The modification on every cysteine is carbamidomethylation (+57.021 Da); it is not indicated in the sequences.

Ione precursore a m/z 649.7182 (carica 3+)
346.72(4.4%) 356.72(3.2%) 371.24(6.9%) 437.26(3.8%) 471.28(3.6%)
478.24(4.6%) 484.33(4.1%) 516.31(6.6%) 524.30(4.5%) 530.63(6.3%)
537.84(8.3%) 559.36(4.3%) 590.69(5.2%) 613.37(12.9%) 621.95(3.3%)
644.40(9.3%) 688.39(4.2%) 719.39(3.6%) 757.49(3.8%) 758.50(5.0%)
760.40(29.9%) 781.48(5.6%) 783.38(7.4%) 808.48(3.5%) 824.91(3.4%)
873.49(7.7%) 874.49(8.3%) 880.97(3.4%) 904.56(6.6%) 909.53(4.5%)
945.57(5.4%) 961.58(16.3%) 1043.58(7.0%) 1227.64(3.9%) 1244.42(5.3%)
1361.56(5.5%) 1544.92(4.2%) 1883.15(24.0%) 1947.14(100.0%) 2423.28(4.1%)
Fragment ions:
mz,ion
516.31,y4
644.40,y5
757.49,y6
904.56,y7
961.58,y8
537.84,y9^2
371.24,b3
484.33,b4
613.37,b5
760.40,b6
873.49,b7
1043.58,b9
1544.92,b13
1947.14,prec
874.49,b7 13C
Best match: RTILEM[Oxidation]ILGFLKLQQK (confidence 0.99)
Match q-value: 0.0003 | Protein: MMS19 nucleotide excision repair protein homolog (Mms19, Q9D071) | Organism: Mus musculus | Order not fixed by the main ion series: R1-I3, Q14-K16

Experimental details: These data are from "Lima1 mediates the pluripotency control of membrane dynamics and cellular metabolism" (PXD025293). Sample source (organism): Mus musculus. Sample conditions: treatment: proximity-dependent biotinylation of Lima1 interactors; extract: anti-biotin antibody enrichment of biotinylated peptides. enzyme=trypsin. Instrument = timsTOF Pro. Charge deconvolution was applied to those fragments whose charge was readable.